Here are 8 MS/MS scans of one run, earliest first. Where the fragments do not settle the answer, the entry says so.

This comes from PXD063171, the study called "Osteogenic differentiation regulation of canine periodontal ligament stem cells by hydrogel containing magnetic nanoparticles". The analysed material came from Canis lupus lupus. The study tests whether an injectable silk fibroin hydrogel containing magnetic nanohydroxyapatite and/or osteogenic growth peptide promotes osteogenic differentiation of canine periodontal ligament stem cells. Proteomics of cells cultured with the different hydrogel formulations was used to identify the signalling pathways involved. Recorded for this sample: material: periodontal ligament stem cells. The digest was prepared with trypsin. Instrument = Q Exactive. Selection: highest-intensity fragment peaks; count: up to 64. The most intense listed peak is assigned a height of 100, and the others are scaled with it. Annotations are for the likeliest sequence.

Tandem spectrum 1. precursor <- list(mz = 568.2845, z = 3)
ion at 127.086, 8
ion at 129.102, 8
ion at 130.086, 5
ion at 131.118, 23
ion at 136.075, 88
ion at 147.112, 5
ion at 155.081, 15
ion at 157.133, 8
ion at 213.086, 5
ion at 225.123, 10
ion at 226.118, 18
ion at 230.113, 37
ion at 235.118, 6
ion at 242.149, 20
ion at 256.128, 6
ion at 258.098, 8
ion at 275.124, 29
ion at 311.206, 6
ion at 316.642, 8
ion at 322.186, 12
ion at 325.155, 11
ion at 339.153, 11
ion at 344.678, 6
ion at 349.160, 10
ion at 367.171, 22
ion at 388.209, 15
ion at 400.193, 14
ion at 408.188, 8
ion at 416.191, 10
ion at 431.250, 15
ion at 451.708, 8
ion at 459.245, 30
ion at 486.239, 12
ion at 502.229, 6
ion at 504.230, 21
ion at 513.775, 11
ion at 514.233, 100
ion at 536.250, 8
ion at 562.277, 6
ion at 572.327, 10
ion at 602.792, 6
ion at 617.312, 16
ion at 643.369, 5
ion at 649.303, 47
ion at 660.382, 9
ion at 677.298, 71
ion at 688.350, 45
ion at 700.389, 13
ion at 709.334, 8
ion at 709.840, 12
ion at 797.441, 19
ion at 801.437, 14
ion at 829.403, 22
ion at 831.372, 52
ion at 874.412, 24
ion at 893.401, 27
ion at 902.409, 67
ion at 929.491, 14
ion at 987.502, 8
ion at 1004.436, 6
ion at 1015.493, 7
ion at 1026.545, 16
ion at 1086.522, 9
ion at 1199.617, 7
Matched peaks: 416.191 -> b8^2+ | 451.708 -> b9^2+ | 562.277 -> precursor-H2O^3+ | 649.303 -> b12-H2O^2+ | 831.372 -> b8 | 874.412 -> a9 | 902.409 -> b9
Candidate: MTGARPC[Carbamidomethyl]GAEQRRGR, 0.60

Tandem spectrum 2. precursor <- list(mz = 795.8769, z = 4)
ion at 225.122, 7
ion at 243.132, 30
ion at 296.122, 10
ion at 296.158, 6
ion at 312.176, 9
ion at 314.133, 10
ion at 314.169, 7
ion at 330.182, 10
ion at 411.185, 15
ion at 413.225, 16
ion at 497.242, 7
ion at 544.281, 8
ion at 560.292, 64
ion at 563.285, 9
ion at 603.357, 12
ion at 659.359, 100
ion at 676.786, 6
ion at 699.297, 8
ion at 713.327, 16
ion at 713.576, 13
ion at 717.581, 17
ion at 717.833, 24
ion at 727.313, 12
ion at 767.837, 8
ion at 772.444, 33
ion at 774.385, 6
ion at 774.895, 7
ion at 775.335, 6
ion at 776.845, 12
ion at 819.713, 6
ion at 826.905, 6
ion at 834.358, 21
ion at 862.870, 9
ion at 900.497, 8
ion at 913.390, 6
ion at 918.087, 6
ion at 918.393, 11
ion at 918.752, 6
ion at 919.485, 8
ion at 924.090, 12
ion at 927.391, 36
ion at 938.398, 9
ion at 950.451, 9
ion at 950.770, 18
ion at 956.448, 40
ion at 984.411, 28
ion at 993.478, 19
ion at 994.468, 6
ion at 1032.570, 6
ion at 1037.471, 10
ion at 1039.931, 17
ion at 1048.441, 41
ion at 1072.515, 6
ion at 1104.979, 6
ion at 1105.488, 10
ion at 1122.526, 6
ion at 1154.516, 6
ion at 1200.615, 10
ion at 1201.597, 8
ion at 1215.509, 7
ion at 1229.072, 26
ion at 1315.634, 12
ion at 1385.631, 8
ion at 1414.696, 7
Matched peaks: 225.122 -> b2-H2O | 243.132 -> b2 | 296.122 -> internal PSE-H2O | 296.158 -> b3-H2O | 312.176 -> y2 | 314.133 -> internal PSE | 314.169 -> b3 | 330.182 -> y5^2+ | 411.185 -> internal PPSE | 413.225 -> y3 | 560.292 -> y4 | 563.285 -> y9-H2O^2+ | 659.359 -> y5 | 717.581 -> y25^4+ | 717.833 -> y25^4+ isotope | 772.444 -> y6 | 819.713 -> y21^3+ | 826.905 -> y14^2+ | 900.497 -> y7 | 924.090 -> y24^3+ | 956.448 -> y25^3+ | 1037.471 -> b10 | 1072.515 -> y18^2+ | 1200.615 -> y10 | 1229.072 -> y21^2+ | 1315.634 -> y11 | 1385.631 -> y24^2+ | 1414.696 -> y12
Candidate: ELAPPSEPSESFQEHTVDGENQIVFTHR, 0.99
Modifications: none; Theoretical neutral mass: 3179.4796 Da; Precursor error: -0.3 ppm
Further peaks fit a co-eluting peptide: KDGSC[Carbamidomethyl]GVAYVVQEPGDYEVSVK (3+, m/z 796.05): 775.335 -> b8 | 938.398 -> b9 | 993.478 -> y9 | 1122.526 -> y10

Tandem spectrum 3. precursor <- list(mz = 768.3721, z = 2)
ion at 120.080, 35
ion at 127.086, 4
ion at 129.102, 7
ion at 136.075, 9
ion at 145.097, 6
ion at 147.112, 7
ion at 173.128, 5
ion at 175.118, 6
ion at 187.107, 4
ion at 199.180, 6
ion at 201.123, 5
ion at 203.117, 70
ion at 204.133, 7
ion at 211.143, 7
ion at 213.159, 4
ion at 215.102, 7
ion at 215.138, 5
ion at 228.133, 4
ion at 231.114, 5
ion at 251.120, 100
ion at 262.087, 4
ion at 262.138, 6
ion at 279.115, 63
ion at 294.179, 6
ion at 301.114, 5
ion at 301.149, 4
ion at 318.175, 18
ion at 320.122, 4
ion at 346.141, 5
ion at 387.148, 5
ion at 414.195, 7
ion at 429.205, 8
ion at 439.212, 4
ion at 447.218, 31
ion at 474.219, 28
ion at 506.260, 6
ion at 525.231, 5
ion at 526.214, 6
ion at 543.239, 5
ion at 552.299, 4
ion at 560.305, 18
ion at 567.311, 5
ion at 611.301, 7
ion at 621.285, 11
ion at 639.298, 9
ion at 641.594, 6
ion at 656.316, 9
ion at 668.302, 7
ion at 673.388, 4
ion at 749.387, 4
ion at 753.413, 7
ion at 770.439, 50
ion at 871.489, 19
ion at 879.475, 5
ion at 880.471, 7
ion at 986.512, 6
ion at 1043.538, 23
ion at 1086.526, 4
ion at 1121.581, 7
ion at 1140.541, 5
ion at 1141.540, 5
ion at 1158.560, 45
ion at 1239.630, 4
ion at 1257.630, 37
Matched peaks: 120.080 -> imm F | 129.102 -> y1-H2O | 147.112 -> y1 | 187.107 -> y2-NH3 | 204.133 -> y2 | 211.143 -> internal PL | 215.102 -> internal VD | 231.114 -> internal MV | 251.120 -> a2 | 279.115 -> b2 | 301.114 -> internal ENG | 301.149 -> y3-NH3 | 318.175 -> y3 | 346.141 -> internal MVD | 387.148 -> internal VDGD | 414.195 -> internal IENG | 429.205 -> y4-H2O | 447.218 -> y4 | 560.305 -> y5 | 567.311 -> internal PLIEN | 673.388 -> y6 | 753.413 -> y7-NH3 | 770.439 -> y7 | 871.489 -> y8 | 986.512 -> y9 | 1043.538 -> y10 | 1140.541 -> y11-H2O | 1141.540 -> y11-NH3 | 1158.560 -> y11 | 1257.630 -> y12
Candidate: FMVDGDTPLIENGK, 0.99
Modifications: none; Theoretical neutral mass: 1534.7337 Da; Precursor error: -2.7 ppm

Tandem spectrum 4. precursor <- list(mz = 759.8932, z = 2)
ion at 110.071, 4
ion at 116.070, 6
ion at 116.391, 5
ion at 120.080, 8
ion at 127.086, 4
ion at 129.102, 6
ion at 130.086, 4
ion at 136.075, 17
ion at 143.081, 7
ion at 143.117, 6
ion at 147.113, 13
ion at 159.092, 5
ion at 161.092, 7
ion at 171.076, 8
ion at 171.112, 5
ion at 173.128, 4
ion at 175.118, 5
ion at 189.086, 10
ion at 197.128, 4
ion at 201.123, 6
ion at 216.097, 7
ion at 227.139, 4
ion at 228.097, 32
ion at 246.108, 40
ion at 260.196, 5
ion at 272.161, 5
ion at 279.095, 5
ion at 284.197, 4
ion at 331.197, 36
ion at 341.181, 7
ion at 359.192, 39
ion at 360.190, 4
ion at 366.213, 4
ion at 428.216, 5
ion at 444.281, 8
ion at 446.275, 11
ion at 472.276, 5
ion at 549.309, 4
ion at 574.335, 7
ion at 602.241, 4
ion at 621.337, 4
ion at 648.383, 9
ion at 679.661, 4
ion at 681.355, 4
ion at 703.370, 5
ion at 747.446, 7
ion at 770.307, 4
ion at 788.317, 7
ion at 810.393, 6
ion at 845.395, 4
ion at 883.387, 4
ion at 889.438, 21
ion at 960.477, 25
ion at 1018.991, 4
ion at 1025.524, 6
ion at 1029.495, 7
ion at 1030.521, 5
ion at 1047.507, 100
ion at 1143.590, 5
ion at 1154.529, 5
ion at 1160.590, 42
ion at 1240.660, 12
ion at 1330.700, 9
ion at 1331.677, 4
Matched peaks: 129.102 -> y1-H2O | 130.086 -> y1-NH3 | 143.117 -> internal GL-CO | 147.113 -> y1 | 159.092 -> imm W | 161.092 -> a2 | 171.076 -> b2-H2O | 171.112 -> internal GL | 173.128 -> internal IS-CO | 189.086 -> b2 | 201.123 -> internal IS | 228.097 -> b3-H2O | 246.108 -> b3 | 260.196 -> y2 | 272.161 -> internal TGL | 284.197 -> internal GLI | 331.197 -> a4 | 341.181 -> b4-H2O | 359.192 -> b4 | 444.281 -> a5 | 446.275 -> y3 | 472.276 -> b5 | 574.335 -> y4 | 703.370 -> y5 | 889.438 -> y7 | 960.477 -> y8 | 1029.495 -> y9-H2O | 1047.507 -> y9 | 1160.590 -> y10 | 1330.700 -> y12
Candidate: STGLISAEGEQWLK, 0.99
Modifications: none; Theoretical neutral mass: 1517.7726 Da; Precursor error: -0.5 ppm

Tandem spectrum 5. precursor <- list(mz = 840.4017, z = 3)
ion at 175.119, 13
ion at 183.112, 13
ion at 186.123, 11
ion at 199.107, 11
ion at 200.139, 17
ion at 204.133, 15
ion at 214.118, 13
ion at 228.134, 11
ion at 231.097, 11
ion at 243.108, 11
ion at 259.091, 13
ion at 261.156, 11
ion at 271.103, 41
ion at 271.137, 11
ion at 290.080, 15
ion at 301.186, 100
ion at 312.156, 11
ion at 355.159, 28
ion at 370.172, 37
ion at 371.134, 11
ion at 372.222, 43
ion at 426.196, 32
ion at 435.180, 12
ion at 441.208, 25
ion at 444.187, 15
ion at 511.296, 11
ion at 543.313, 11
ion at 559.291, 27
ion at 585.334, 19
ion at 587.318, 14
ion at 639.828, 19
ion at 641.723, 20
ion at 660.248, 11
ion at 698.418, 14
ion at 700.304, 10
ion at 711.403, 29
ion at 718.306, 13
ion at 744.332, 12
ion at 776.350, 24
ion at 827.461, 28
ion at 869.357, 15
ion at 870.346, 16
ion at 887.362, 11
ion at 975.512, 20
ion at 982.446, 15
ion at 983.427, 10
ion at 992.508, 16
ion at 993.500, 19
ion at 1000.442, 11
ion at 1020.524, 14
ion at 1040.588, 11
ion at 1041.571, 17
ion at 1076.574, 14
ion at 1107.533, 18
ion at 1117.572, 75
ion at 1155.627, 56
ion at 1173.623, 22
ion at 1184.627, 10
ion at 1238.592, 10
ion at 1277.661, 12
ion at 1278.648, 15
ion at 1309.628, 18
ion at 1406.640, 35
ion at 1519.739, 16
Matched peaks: 200.139 -> a2 | 228.134 -> b2 | 261.156 -> y2 | 371.134 -> b3-NH3 | 511.296 -> y4 | 559.291 -> y9^2+ | 869.357 -> b7-H2O | 870.346 -> b7-NH3 | 887.362 -> b7 | 982.446 -> b8-H2O | 983.427 -> b8-NH3 | 1000.442 -> b8 | 1020.524 -> y8 | 1117.572 -> y9 | 1406.640 -> y11 | 1519.739 -> y12
Candidate: QVC[Carbamidomethyl]QENQLIC[Carbamidomethyl]EPSFFQHLNK, 0.90
Modifications: carbamidomethylation on C3 and carbamidomethylation on C10; Theoretical neutral mass: 2518.1733 Da; Precursor error: +3.9 ppm

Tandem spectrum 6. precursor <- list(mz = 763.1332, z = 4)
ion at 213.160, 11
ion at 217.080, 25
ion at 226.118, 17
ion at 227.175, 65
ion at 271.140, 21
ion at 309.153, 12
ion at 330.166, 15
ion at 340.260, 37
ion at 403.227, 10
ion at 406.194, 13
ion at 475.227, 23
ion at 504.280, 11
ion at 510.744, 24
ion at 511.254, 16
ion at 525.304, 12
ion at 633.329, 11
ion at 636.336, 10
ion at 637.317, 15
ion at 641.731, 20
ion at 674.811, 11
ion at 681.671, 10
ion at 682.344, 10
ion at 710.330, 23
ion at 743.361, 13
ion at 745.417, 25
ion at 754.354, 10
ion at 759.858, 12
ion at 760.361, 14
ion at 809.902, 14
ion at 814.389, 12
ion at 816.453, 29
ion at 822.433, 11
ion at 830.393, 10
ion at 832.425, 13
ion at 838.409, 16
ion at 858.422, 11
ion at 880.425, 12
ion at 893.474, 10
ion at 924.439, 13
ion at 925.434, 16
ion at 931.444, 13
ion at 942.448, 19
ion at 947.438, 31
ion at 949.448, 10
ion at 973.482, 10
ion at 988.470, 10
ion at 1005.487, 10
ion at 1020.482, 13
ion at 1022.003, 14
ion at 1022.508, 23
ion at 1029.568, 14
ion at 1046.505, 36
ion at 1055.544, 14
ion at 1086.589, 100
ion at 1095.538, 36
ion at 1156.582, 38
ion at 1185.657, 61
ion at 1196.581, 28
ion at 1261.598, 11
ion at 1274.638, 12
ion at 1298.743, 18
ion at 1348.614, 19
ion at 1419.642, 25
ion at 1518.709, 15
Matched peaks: 403.227 -> y4 | 475.227 -> b9^2+ | 510.744 -> b10^2+ | 637.317 -> y12^2+ | 880.425 -> b19-NH3^2+ | 931.444 -> b9-H2O | 947.438 -> y9 | 949.448 -> b9 | 1020.482 -> b10 | 1046.505 -> y10
Candidate: QHVQGAAQEAVTAAGASAQQVVDQATEAGQK, 0.90
Modifications: none; Theoretical neutral mass: 3048.4861 Da; Precursor error: +5.8 ppm

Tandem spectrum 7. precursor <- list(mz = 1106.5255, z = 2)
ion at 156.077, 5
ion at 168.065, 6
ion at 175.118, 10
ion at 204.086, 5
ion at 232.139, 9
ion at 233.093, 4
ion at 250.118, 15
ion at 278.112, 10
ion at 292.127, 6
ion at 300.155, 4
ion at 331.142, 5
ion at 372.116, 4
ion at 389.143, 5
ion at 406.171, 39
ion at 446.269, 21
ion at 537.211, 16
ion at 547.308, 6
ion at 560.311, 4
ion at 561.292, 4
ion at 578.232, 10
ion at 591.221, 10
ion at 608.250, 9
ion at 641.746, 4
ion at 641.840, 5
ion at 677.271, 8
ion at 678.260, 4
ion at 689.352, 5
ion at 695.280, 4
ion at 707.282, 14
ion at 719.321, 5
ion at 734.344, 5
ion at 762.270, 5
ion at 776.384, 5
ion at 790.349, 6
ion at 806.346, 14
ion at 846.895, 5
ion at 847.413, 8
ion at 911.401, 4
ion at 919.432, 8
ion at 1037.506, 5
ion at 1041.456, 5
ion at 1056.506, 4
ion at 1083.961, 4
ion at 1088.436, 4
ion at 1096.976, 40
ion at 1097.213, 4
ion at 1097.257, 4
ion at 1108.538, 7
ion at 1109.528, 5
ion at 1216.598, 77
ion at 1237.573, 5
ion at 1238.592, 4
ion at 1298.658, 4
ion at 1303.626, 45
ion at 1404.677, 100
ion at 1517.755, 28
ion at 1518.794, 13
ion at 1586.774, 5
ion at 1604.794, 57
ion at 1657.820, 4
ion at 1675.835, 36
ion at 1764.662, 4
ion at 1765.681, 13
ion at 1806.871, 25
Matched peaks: 175.118 -> y1 | 250.118 -> a2 | 278.112 -> b2 | 292.127 -> internal YQ | 331.142 -> internal QMA | 389.143 -> b3-NH3 | 406.171 -> b3 | 537.211 -> b4 | 578.232 -> y5 | 591.221 -> b5-NH3 | 608.250 -> b5 | 677.271 -> b6-H2O | 678.260 -> b6-NH3 | 695.280 -> b6 | 707.282 -> y6 | 790.349 -> b7-H2O | 806.346 -> y7 | 919.432 -> y8 | 1216.598 -> y11 | 1303.626 -> y12 | 1404.677 -> y13 | 1517.755 -> y14 | 1586.774 -> y15-H2O | 1604.794 -> y15 | 1657.820 -> y16-H2O | 1675.835 -> y16 | 1806.871 -> y17
Candidate: NYQMASITSPSLIVEC[Carbamidomethyl]GGER, 0.99
Modifications: carbamidomethylation on C16; Theoretical neutral mass: 2211.0300 Da; Precursor error: +2.9 ppm

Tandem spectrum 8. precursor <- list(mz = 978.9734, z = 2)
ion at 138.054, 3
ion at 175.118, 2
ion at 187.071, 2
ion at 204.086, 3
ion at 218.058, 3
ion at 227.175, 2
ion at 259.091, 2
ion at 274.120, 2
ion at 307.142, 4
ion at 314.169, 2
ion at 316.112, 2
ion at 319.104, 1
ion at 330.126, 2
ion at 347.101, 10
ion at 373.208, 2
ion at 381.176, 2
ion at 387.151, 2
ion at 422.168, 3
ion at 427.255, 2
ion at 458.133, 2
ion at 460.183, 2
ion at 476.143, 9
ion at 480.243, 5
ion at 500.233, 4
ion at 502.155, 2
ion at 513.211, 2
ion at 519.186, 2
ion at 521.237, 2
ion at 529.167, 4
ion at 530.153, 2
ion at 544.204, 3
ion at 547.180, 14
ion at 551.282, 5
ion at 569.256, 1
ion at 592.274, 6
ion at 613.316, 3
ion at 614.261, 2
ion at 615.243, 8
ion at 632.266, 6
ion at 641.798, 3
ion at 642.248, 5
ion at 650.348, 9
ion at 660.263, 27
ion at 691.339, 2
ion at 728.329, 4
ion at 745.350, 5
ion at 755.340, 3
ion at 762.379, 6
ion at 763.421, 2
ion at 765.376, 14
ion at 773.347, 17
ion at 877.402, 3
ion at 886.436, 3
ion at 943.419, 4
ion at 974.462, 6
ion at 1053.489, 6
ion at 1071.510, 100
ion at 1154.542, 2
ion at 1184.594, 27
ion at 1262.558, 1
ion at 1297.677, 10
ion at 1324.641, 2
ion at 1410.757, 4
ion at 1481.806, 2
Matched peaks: 187.071 -> internal GE | 218.058 -> b2 | 227.175 -> internal LI | 259.091 -> internal EE | 307.142 -> y2 | 314.169 -> internal EAL | 316.112 -> internal GEE | 319.104 -> a3 | 330.126 -> internal EEA | 347.101 -> b3 | 381.176 -> internal PPDA | 387.151 -> internal GEEA | 422.168 -> y3 | 427.255 -> internal EALI | 458.133 -> b4-H2O | 476.143 -> b4 | 480.243 -> internal PPDAV | 519.186 -> a5 | 521.237 -> y4 | 529.167 -> b5-H2O | 547.180 -> b5 | 551.282 -> internal PPDAVA | 592.274 -> y5 | 632.266 -> a6 | 642.248 -> b6-H2O | 660.263 -> b6 | 691.339 -> y6 | 745.350 -> y7-NH3 | 755.340 -> b7-H2O | 762.379 -> y7 | 773.347 -> b7 | 877.402 -> y8 | 886.436 -> b8 | 974.462 -> y9 | 1071.510 -> y10 | 1184.594 -> y11 | 1297.677 -> y12 | 1410.757 -> y13 | 1481.806 -> y14
Candidate: C[Carbamidomethyl]GEEALIIPPDAVAVDC[Carbamidomethyl]K, 0.99
Modifications: carbamidomethylation on C1 and carbamidomethylation on C17; Theoretical neutral mass: 1955.9333 Da; Precursor error: -0.5 ppm